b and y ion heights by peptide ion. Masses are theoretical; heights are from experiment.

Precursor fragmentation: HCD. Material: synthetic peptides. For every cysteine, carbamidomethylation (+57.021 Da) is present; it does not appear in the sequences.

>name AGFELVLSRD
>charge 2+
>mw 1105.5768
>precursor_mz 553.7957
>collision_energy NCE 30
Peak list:
129.066 3.0 [b2+]
276.134 22.0 [b3+]
290.146 8.0 [y2+]
377.178 45.0 [y3+]
405.177 25.0 [b4+]
489.766 2.0 [y8++]
490.262 96.0 [y4+]
518.261 17.0 [b5+]
589.330 100.0 [y5+]
617.329 6.0 [b6+]
702.414 77.0 [y6+]
730.413 2.0 [b7+]
831.457 43.0 [y7+]
978.525 4.0 [y8+]
1035.547 5.0 [y9+]
$$$$

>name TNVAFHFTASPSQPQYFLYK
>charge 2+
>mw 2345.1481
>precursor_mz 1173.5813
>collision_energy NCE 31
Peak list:
147.113 4.0 [y1+]
216.098 7.0 [b2+]
310.176 12.0 [y2+]
315.166 8.0 [b3+]
386.203 7.0 [b4+]
423.260 8.0 [y3+]
533.272 4.0 [b5+]
570.329 7.0 [y4+]
670.331 9.0 [b6+]
733.392 4.0 [y5+]
817.399 16.0 [b7+]
907.449 3.0 [y15++]
918.447 8.0 [b8+]
958.503 19.0 [y7+]
989.484 5.0 [b9+]
1076.516 6.0 [b10+]
1173.594 100.0 [y9+]
1270.647 12.0 [y10+]
1357.679 7.0 [y11+]
1388.659 14.0 [b13+]
1428.716 4.0 [y12+]
1529.763 6.0 [y13+]
1676.832 7.0 [y14+]
1813.891 5.0 [y15+]
$$$$

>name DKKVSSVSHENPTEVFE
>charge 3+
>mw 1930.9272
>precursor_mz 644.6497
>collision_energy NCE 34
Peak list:
148.060 100.0 [y1+]
244.129 14.0 [b2+]
295.129 100.0 [y2+]
372.224 7.0 [b3+]
394.197 2.0 [y3+]
471.293 11.0 [b4+]
484.762 3.0 [b9++]
549.283 4.0 [b10++]
558.325 3.0 [b5+]
606.304 27.0 [b11++]
645.357 37.0 [b6+]
654.831 5.0 [b12++]
705.355 13.0 [b13++]
744.425 4.0 [b7+]
769.876 57.0 [b14++]
819.410 23.0 [b15++]
831.457 1.0 [b8+]
892.944 3.0 [b16++]
968.516 3.0 [b9+]
1097.559 2.0 [b10+]
1211.601 6.0 [b11+]
$$$$

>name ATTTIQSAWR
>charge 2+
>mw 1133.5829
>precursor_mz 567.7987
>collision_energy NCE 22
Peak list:
173.092 22.0 [b2+]
175.119 8.0 [y1+]
274.140 2.0 [b3+]
361.198 15.0 [y2+]
375.187 12.0 [b4+]
380.709 6.0 [y6++]
431.233 4.0 [y7++]
432.235 12.0 [y3+]
481.756 55.0 [y8++]
488.271 14.0 [b5+]
519.267 45.0 [y4+]
532.280 10.0 [y9++]
616.330 6.0 [b6+]
647.326 100.0 [y5+]
703.362 2.0 [b7+]
760.410 37.0 [y6+]
774.399 2.0 [b8+]
861.458 32.0 [y7+]
962.505 30.0 [y8+]
$$$$

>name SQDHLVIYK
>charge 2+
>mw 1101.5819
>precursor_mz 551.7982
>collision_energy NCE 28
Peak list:
147.113 100.0 [y1+]
216.098 20.4 [b2+]
310.176 57.1 [y2+]
331.125 8.2 [b3+]
386.739 10.2 [y6++]
423.260 20.4 [y3+]
444.253 20.4 [y7++]
468.184 8.2 [b4+]
522.329 16.3 [y4+]
581.268 34.7 [b5+]
635.413 20.4 [y5+]
680.336 79.6 [b6+]
772.472 24.5 [y6+]
793.420 77.5 [b7+]
887.499 63.3 [y7+]
956.484 40.8 [b8+]
$$$$

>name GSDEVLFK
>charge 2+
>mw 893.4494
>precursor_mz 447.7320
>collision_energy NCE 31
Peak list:
145.061 39.0 [b2+]
147.113 53.0 [y1+]
260.088 6.0 [b3+]
294.181 100.0 [y2+]
389.130 7.0 [b4+]
407.265 56.0 [y3+]
419.221 2.0 [y7++]
488.199 2.0 [b5+]
506.334 44.0 [y4+]
635.376 40.0 [y5+]
750.403 71.0 [y6+]
837.435 1.0 [y7+]
$$$$

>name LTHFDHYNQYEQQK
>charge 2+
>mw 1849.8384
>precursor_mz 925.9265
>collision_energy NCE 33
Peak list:
275.171 67.0 [y2+]
352.198 100.0 [b3+]
403.230 33.0 [y3+]
532.273 42.0 [y4+]
578.762 56.0 [b9++]
614.293 39.0 [b5+]
660.294 47.0 [b10++]
695.336 28.0 [y5+]
724.815 30.0 [b11++]
751.352 47.0 [b6+]
818.861 54.0 [y12++]
869.384 50.0 [y13++]
914.416 59.0 [b7+]
937.437 46.0 [y7+]
1028.458 66.0 [b8+]
1100.501 36.0 [y8+]
1156.517 66.0 [b9+]
1237.560 57.0 [y9+]
1319.580 36.0 [b10+]
1352.587 63.0 [y10+]
1448.623 41.0 [b11+]
1499.655 43.0 [y11+]
$$$$

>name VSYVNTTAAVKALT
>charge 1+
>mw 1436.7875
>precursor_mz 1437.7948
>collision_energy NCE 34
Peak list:
187.108 6.0 [b2+]
233.150 6.0 [y2+]
350.171 67.0 [b3+]
432.282 69.0 [y4+]
449.239 26.0 [b4+]
531.350 20.0 [y5+]
563.282 15.0 [b5+]
602.387 13.0 [y6+]
664.330 19.0 [b6+]
673.424 7.0 [y7+]
765.378 10.0 [b7+]
836.415 24.0 [b8+]
907.452 41.0 [b9+]
1006.520 19.0 [b10+]
1205.652 100.0 [b12+]
1318.737 27.0 [b13+]
$$$$

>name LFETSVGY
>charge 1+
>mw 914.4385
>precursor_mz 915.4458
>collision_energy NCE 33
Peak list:
182.081 9.0 [y1+]
239.103 25.0 [y2+]
261.160 100.0 [b2+]
338.171 14.0 [y3+]
390.202 51.0 [b3+]
425.203 4.0 [y4+]
491.250 17.0 [b4+]
526.251 5.0 [y5+]
578.282 11.0 [b5+]
677.350 2.0 [b6+]
734.372 1.0 [b7+]
$$$$

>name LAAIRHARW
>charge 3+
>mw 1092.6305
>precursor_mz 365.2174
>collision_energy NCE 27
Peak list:
185.128 4.0 [b2+]
419.743 3.0 [y6++]
455.262 51.0 [y7++]
490.780 100.0 [y8++]
569.294 3.0 [y4+]
$$$$

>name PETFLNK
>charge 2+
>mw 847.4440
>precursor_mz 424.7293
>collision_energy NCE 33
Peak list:
147.113 53.0 [y1+]
227.103 74.0 [b2+]
261.156 100.0 [y2+]
328.150 53.0 [b3+]
374.240 49.0 [y3+]
475.219 26.0 [b4+]
521.308 23.0 [y4+]
588.303 7.0 [b5+]
622.356 63.0 [y5+]
702.346 1.0 [b6+]
751.398 53.0 [y6+]
$$$$

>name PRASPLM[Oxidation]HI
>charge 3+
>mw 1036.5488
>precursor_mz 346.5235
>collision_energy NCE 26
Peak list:
127.584 1.0 [b2++]
132.102 5.0 [y1+]
163.103 4.0 [b3++]
206.619 24.0 [b4++]
254.161 14.0 [b2+]
255.145 21.0 [b5++]
269.161 33.0 [y2+]
311.687 2.0 [b6++]
313.670 20.0 [y5++]
325.198 12.0 [b3+]
412.230 100.0 [b4+]
416.196 40.0 [y3+]
453.734 1.0 [b8++]
470.755 3.0 [y8++]
529.280 21.0 [y4+]
622.367 5.0 [b6+]
626.333 12.0 [y5+]
769.403 6.0 [b7+]
$$$$